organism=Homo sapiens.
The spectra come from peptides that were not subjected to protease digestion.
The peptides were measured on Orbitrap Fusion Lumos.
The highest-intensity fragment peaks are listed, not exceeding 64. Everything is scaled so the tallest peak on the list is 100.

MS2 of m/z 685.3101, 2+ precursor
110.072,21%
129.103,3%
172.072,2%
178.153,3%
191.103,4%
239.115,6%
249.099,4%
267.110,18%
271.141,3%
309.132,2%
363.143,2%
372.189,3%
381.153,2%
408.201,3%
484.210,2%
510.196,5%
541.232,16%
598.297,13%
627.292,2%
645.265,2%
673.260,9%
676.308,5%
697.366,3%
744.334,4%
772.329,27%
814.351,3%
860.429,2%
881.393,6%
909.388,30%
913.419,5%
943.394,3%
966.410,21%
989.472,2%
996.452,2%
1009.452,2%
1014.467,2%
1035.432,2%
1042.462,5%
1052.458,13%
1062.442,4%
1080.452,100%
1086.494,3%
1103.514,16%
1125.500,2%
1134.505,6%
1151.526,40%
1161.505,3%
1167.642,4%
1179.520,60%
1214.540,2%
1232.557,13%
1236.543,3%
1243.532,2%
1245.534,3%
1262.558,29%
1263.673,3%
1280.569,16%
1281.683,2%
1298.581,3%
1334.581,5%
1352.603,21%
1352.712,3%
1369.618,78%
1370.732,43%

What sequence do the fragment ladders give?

The precursor's neutral mass is 1368.606 Da, given m/z 685.3101 and charge 2+.

The y series goes from the C-terminus, and its starting value is water plus a proton (19.018):
y2 191.103: +172.085 = tentatively A + T, order unknown
y? 598.297: +407.194 = unidentified residues
y? 697.366: +99.069 = V
y? 860.429: +163.063 = Y
y? 989.472: +129.043 = E
y? 1103.514: +114.042 = N
y? 1232.557: +129.043 = E
From: last y ion; to: whole peptide (MH+); difference: 137.06 = H

b series from the N-terminal end, starting value H+ (1.007):
b2 267.110: +266.103 = tentatively E + H, order unknown
b3 381.153: +114.043 = N
b4 510.196: +129.043 = E
b5 673.260: +163.064 = Y
b6 772.329: +99.069 = V
b7 909.388: +137.059 = H
b8 966.410: +57.022 = G
b9 1080.452: +114.042 = N
b10 1179.520: +99.068 = V
b11 1280.569: +101.049 = T
From the last b ion to the whole peptide (MH+, less water): 71.03 = A

The spectrum matches HENEYVHGNVTA, whose calculated mass is 1368.606 Da.

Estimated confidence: 99%
Peak identities: 191.103 (y2) | 598.297 (y6) | 697.366 (y7) | 860.429 (y8) | 989.472 (y9) | 1103.514 (y10) | 1232.557 (y11) | 267.110 (b2) | 381.153 (b3) | 510.196 (b4) | 673.260 (b5) | 772.329 (b6) | 909.388 (b7) | 966.410 (b8) | 1080.452 (b9) | 1179.520 (b10) | 1280.569 (b11) | 1086.494 (y10-NH3) | 1214.540 (y11-H2O) | 249.099 (b2-H2O) | 363.143 (b3-H2O) | 1062.442 (b9-H2O) | 1161.505 (b10-H2O) | 1262.558 (b11-H2O) | 239.115 (a2) | 645.265 (a5) | 744.334 (a6) | 881.393 (a7) | 1052.458 (a9) | 1151.526 (a10) | 676.308 (prec-H2O++) | 1369.618 (prec) | 172.072 (internal GN) | 271.141 (internal GNV) | 309.132 (internal HGN) | 372.189 (internal GNVT) | 408.201 (internal VHGN) | 110.072 (immonium H)